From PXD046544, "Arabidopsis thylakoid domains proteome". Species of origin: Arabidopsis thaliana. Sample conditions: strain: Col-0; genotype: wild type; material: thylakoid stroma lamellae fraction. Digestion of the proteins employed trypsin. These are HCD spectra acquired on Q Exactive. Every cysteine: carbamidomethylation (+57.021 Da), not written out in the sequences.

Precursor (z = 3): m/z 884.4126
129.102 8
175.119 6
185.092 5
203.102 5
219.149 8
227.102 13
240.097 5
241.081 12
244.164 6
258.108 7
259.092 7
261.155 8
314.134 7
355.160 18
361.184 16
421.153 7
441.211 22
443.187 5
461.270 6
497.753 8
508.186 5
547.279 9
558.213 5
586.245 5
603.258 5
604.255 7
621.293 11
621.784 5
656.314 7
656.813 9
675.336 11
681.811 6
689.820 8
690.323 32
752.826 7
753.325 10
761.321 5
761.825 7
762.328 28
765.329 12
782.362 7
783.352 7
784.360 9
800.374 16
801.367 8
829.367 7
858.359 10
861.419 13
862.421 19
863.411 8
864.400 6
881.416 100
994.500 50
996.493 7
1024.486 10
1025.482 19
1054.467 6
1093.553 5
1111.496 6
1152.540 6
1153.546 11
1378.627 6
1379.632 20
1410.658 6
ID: TTEQSGPVGGDNVDSNVLPYCSINK
Assignment confidence: 0.90
Modifications: only the fixed ones
Elemental formula: C110H175N31O43S
Mass error: -0.8 ppm
Share of listed intensity explained: 45%
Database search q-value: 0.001
Neutral mass: 2650.216 Da
Peak identities:
129.102 8 y1-18
175.119 6 ?
185.092 5 b2-18
203.102 5 b2
219.149 8 ?
227.102 13 ?
240.097 5 EQ-18 internal
241.081 12 ?
244.164 6 ?
258.108 7 EQ internal
259.092 7 ?
261.155 8 y2
314.134 7 b3-18
355.160 18 ?
361.184 16 ?
421.153 7 PYC internal
441.211 22 y7^2+
443.187 5 ?
461.270 6 y4
497.753 8 y8^2+
508.186 5 PYCS internal
547.279 9 ?
558.213 5 ?
586.245 5 b6-18
603.258 5 ?
604.255 7 b6
621.293 11 y5
621.784 5 ?
656.314 7 ?
656.813 9 ?
675.336 11 ?
681.811 6 ?
689.820 8 ?
690.323 32 ?
752.826 7 ?
753.325 10 ?
761.321 5 ?
761.825 7 ?
762.328 28 ?
765.329 12 ?
782.362 7 b8-18
783.352 7 b8-17
784.360 9 y6
800.374 16 b8
801.367 8 ?
829.367 7 ?
858.359 10 ?
861.419 13 ?
862.421 19 ?
863.411 8 y7-18
864.400 6 ?
881.416 100 y7
994.500 50 y8
996.493 7 ?
1024.486 10 y19^2+
1025.482 19 ?
1054.467 6 ?
1093.553 5 y9
1111.496 6 ?
1152.540 6 ?
1153.546 11 ?
1378.627 6 ?
1379.632 20 ?
1410.658 6 ?